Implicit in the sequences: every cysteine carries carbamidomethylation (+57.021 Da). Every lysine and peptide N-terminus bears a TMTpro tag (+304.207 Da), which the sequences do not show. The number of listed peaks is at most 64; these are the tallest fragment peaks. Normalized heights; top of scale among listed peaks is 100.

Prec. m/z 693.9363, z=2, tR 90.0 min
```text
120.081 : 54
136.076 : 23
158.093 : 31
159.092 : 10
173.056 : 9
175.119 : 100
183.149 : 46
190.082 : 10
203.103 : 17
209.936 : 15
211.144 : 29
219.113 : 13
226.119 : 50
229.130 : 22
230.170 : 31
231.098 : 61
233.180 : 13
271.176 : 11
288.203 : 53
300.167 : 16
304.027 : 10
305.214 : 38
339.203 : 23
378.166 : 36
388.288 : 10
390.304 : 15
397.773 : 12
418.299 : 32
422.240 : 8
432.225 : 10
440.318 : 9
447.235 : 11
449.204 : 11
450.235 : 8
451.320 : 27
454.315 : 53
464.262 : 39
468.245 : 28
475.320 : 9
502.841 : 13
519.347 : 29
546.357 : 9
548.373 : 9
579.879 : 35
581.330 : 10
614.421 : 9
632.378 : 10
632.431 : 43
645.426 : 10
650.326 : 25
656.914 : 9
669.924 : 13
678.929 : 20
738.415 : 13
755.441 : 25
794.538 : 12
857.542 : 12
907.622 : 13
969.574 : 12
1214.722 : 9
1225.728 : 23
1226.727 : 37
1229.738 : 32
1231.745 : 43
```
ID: LTLPQLEIR
Chance of being right: 99%
Close rivals: none close
Molecular formula: C57[13C]7H112N14[15N]2O17
Theoretical neutral mass: 1385.8567 Da
Precursor error: +1.0 ppm
Intensity explained: 33%
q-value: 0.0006
Species: Rattus norvegicus
Observed mass: 1385.858 Da
Order taken from the database: P4-Q5, L6-E7
Assigned peaks: y1-NH3 = 158.09; y1 = 175.12; y2-NH3 = 271.18; y2 = 288.20; whole tag = 305.21; int(LPQ) = 339.20; a1 = 390.30; b1 = 418.30; int(PQLE) = 468.25; b2 = 519.35; int(PQLEI) = 581.33; b3-H2O = 614.42; b3 = 632.43; y6-NH3 = 738.42; y6 = 755.44; b5 = 857.54; y8 = 969.57

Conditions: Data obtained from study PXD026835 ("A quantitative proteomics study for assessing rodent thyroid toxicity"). The sample under study is from Rattus norvegicus. Conditions of this sample: strain: Wistar (RjHan:WI), male; material: liver; fraction: 1. Proteins were digested with trypsin. Acquired on Q Exactive HF with HCD.